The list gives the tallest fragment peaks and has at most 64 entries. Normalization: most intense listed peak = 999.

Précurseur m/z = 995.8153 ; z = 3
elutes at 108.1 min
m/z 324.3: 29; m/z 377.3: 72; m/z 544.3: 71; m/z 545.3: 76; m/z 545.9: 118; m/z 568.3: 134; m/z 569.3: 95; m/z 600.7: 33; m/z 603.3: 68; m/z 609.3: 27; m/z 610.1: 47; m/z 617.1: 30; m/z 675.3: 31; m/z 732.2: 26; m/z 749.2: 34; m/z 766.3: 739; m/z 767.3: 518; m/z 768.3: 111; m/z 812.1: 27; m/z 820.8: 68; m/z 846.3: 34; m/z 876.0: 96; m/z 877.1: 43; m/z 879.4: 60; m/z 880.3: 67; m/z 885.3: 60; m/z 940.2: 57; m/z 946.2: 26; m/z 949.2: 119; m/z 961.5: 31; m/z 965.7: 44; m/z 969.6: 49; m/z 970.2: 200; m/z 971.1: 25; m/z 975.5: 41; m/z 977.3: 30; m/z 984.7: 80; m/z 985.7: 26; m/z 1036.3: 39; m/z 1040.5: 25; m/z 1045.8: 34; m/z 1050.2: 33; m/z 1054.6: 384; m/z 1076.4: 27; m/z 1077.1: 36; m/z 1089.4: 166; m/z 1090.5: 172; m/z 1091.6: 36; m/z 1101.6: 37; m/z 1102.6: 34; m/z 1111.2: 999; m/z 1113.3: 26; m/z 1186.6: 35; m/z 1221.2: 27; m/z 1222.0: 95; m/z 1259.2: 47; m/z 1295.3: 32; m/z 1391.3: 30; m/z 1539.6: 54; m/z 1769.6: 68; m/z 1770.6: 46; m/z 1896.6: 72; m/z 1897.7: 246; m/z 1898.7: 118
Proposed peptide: (+229.16)-FPEEGGFGDEDETEQPLLPTPGAAPR [fairly high]
Calculated monoisotopic mass: 2984.4243 Da | Precursor mass error: -0.1 ppm | From protein: SH3 and multiple ankyrin repeat domains protein 2 (Shank2, Q80Z38) | Protein positions: 751-776 | Organism: Mus musculus | Observed mass: 2984.424 Da | Stretches of unproven order: P2-E3, G5-E14, P16-L17, P19-T20, P21-R26
Matched peaks: 568.3: y6 | 766.3: y8 +PT | 879.4: y9 +L | 1089.4: y11 +PL | 545.3: y11^2 | 609.3: y12^2 +Q | 377.3: b1 +(+229.16)-F | 603.3: b3 +PE | 732.2: b4 +E | 1896.6: b15 | 949.2: b15^2 | 749.2: y8-NH3 | 876.0: b14-H2O^2 | 1101.6: b18-H2O^2 | 1090.5: y21-NH3^2 or y21-H2O^2

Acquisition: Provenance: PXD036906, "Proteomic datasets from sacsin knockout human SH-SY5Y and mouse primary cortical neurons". Sample origin: Mus musculus. The protease used was trypsin. Fragmentation mode: CID. Fragment masses are of low resolution, good to about 0.5 m/z.